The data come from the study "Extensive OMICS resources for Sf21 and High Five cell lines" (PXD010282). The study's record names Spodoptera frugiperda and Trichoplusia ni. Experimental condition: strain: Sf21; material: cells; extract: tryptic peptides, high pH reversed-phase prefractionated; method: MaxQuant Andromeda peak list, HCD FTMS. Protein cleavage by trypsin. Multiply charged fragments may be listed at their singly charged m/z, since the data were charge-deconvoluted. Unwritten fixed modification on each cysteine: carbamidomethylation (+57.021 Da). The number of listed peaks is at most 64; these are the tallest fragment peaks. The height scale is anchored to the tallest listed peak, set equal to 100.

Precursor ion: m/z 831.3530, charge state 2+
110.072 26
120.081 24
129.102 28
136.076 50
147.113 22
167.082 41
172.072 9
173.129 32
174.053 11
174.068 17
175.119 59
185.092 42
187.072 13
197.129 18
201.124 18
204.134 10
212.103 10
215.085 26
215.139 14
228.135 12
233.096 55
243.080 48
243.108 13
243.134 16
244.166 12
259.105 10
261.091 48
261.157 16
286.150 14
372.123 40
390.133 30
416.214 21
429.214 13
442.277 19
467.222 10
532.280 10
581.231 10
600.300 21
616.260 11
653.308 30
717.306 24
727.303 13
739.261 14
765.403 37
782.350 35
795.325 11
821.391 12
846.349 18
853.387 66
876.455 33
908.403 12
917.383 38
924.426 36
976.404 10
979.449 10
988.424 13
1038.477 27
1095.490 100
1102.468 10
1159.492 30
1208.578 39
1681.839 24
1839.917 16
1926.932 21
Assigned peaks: 136.076 immonium Y, 175.119 y1, 233.096 a2, 243.080 b2-H2O, 243.108 int(GNA), 261.091 b2, 372.123 b3-H2O, 390.133 b3, 616.260 y4, 653.308 y5-CH4SO, 717.306 y5, 727.303 b7-H2O, 782.350 y6-CH4SO, 846.349 y6, 853.387 y7-CH4SO, 917.383 y7, 924.426 y8-CH4SO, 988.424 y8, 1095.490 y10-CH4SO, 1102.468 y9, 1159.492 y10, 1208.578 y11-CH4SO
Peptide candidates:
1) EMELGNAAETYM[Oxidation]MR | 50%
2) EMELGNAAETYMM[Oxidation]R | 45%
These differ only in where the modification sits.